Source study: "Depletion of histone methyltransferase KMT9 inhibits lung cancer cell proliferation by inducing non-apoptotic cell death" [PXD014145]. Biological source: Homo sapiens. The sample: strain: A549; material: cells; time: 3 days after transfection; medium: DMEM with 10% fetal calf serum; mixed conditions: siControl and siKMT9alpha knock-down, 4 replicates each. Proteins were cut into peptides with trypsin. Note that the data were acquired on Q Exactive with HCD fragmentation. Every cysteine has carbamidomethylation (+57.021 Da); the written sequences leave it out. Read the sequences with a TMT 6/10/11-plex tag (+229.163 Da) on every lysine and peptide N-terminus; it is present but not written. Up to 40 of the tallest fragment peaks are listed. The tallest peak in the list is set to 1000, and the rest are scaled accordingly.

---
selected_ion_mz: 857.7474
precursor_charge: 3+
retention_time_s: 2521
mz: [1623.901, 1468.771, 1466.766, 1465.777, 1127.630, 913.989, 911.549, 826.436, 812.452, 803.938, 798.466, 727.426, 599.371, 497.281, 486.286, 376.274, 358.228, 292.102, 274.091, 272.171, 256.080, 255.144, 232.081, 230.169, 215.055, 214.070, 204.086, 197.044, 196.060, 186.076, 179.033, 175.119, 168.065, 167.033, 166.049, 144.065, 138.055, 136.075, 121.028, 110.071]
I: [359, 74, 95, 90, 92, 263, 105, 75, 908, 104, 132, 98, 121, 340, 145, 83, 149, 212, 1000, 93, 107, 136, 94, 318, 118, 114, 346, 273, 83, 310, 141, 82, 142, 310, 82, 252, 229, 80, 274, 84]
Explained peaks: HexNAc fragment (138.055) | HexNAc fragment (144.065) | HexNAc-2H2O (168.065) | y1 (175.119) | HexNAc-H2O (186.076) | HexNAc (204.086) | cleaved tag (230.169) | y2-NH3 (255.144) | y2 (272.171) | NeuAc-H2O (274.091) | NeuAc (292.102) | b1 (358.228) | b2 (486.286) | y4 (497.281) | b3 (599.371) | b4 (727.426) | b5 (798.466) | Y0^2+ (812.452) | y7 (826.436) | b6 (911.549) | Y1^2+ (913.989) | b8 (1127.630) | Y0 (1623.901)
Suggested sequence: QQLQALS[+947.3230]EPQPR
How sure: probable
Other contenders: none close
Modified residues: O-linked sugar of composition HexNAc1Hex1NeuAc2 on S7; Monoisotopic mass: 2570.2173 Da; Precursor error: +1.2 ppm; Explained intensity: 73%; Backbone bonds with an ion: 9 of 11; Source protein: Golgi membrane protein 1 (GOLM1, Q8NBJ4)